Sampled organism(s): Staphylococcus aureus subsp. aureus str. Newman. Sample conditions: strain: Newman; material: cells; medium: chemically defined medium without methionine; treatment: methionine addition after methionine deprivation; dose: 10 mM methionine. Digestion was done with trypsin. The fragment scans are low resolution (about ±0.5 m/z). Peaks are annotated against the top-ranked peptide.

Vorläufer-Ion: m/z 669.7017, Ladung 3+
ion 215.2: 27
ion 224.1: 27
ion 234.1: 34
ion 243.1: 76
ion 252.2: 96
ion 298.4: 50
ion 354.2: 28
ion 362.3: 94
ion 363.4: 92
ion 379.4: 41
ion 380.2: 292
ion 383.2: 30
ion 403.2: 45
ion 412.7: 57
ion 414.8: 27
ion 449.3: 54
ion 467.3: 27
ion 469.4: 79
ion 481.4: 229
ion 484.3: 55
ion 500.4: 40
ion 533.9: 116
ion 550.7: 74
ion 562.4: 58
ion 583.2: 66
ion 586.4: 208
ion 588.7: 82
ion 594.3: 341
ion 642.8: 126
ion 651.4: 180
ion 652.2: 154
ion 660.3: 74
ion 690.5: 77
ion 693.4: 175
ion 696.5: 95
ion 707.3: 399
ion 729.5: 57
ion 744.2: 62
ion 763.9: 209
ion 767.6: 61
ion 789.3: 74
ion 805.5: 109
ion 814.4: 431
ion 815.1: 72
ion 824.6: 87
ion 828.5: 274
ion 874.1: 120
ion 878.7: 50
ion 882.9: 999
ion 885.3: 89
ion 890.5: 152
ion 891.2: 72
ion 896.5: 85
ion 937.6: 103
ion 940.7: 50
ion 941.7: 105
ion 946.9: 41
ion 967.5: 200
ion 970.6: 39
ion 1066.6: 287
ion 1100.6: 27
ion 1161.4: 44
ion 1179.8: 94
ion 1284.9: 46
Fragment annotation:
215.2,a2
234.1,y2-18
243.1,b2
252.2,y2
362.3,y3-18
380.2,y3
414.8,y7^2+
481.4,y4
484.3,b9^2+
533.9,b10^2+
583.2,b5
594.3,y5
696.5,b6
707.3,b13^2+
763.9,b14^2+
767.6,b7
805.5,b15-18^2+
814.4,b15^2+
828.5,y7
874.1,y16-18^2+
878.7,b16^2+
882.9,y16^2+
896.5,b8
941.7,y8
967.5,b9
1066.6,b10
1179.8,b11
Possible identities:
- LEPQDIAEAVLYALTQPK[Label:13C(6)15N(2)] - 99%
PTMs: a heavy SILAC label on K18
Intensity explained: 64%
Bond coverage: 12 of 17
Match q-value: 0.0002
Protein match: NAD-dependent epimerase/dehydratase (NWMN_2375, A0A0H3KAF8)